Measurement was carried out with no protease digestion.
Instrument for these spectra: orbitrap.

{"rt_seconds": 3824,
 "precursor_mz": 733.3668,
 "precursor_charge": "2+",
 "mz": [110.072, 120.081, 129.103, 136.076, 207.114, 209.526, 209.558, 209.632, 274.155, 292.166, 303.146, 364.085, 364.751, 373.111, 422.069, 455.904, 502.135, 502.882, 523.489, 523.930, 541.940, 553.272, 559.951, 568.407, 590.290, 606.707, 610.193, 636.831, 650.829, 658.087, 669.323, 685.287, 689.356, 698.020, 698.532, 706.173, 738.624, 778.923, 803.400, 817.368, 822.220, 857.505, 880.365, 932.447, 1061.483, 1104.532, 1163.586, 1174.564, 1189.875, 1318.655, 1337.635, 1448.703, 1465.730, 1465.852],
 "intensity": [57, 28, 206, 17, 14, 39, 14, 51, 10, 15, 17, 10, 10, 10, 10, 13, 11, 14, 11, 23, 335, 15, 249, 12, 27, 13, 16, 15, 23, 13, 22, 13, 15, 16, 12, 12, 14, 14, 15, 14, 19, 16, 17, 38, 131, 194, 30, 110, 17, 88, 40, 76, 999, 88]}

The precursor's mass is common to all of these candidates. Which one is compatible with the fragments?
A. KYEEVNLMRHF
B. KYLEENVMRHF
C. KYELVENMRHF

Option B.

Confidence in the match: near certain
Ions assigned: y2 +HF (303.146), y4 +MR (590.290), y5 +V (689.356), y6 +N (803.400), y7 +E (932.447), y8 +E (1061.483), y9 +L (1174.564), y10 +Y (1337.635), y10(2+) (669.323), b2 +KY (292.166), b9 (1163.586), b10(2+) +H (650.829), b2-18 (274.155), prec (1465.730), H immonium (110.072), F immonium (120.081), Y immonium (136.076)